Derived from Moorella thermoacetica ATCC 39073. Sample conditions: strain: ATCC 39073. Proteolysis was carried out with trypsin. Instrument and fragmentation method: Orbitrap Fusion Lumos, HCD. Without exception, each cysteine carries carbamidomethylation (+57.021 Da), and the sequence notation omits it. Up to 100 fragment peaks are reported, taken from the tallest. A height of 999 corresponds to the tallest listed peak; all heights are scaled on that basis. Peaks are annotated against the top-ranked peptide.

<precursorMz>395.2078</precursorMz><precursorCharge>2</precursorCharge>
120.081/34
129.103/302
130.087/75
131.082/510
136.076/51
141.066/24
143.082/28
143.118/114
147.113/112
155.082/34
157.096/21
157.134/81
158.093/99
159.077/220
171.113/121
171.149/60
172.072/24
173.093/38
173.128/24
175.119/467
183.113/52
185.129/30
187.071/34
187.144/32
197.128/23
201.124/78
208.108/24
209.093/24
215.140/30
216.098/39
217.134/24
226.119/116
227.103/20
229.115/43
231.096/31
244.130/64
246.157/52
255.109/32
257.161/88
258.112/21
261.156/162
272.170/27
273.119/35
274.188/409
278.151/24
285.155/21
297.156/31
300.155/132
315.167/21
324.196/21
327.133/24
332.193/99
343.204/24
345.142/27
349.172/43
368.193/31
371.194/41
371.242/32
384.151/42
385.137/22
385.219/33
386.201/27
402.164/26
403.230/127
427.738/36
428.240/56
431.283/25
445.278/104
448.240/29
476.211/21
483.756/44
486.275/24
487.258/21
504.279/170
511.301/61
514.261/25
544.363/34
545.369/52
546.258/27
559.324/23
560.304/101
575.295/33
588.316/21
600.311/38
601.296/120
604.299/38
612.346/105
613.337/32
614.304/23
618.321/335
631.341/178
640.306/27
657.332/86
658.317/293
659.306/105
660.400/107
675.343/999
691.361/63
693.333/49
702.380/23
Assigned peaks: 147.113 y1 +K | 261.156 y2 +N | 332.193 y3 +A | 445.278 y4 +L | 560.304 y5 +D | 631.341 y6 +A | 702.380 y7 +A | 159.077 b2 +SA | 345.142 b4 +AD | 129.103 y1-H2O | 130.087 y1-NH3 | 244.130 y2-NH3 | 315.167 y3-NH3 | 613.337 y6-H2O | 141.066 b2-H2O | 327.133 b4-H2O | 131.082 a2 | 386.201 precursor-H2O 2+ | 300.155 internal-ADL | 371.194 internal-AADL
Proposed sequence: SAADLANK
How sure: high
Mods: none
Chemical formula: C32H56N10O13
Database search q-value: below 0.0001
Residues the ladder does not order: none
Looks chimeric with: LGNTEVR (2+, m/z 394.72): 171.113 b2 | 175.119 y1 | 274.188 y2 | 285.155 b3 | 403.230 y3 | 504.279 y4 | 618.321 y5 | 675.343 y6